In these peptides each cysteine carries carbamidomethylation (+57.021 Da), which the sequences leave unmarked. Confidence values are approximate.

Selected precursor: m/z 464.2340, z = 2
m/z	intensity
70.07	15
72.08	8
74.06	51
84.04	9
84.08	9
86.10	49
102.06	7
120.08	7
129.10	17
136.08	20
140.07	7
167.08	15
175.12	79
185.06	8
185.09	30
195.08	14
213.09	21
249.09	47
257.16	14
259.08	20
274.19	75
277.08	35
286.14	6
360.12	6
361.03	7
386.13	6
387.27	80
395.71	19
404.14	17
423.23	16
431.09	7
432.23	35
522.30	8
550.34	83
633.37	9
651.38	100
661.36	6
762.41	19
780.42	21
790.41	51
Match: M(+15.99)ETYLVR
Estimated confidence: very high
Other possibilities: nothing close
Modified residues: oxidation on M1; Formula: C40H66N10O13S; Calculated monoisotopic mass: 926.4532 Da; Mass error: +0.3 ppm; Matched intensity: 75%; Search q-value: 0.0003
Fragment annotation: 175.12 [y1]; 274.19 [y2]; 387.27 [y3]; 550.34 [y4]; 651.38 [y5]; 780.42 [y6]; 277.08 [b2]; 257.16 [y2-NH3]; 633.37 [y5-H2O]; 762.41 [y6-H2O]; 213.09 [b2-CH4SO]; 259.08 [b2-H2O]; 360.12 [b3-H2O]; 249.09 [a2]; 432.23 [prec-CH4SO++]; 72.08 [immonium V]; 74.06 [immonium T]; 84.04 [immonium E-H2O]; 86.10 [immonium L/I]; 102.06 [immonium E]; 136.08 [immonium Y]

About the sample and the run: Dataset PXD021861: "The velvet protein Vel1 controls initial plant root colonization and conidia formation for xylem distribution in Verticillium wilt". This sample is of Verticillium dahliae JR2 origin. Experimental condition: strain: JR2; material: mycelium; medium: potato dextrose medium; time: 72 h growth; extract: GFP-Trap affinity pull-down. Cleaved with trypsin. Which instrument? Q Exactive HF. Fragment peaks have been charge-reduced to 1+ wherever their charge could be determined.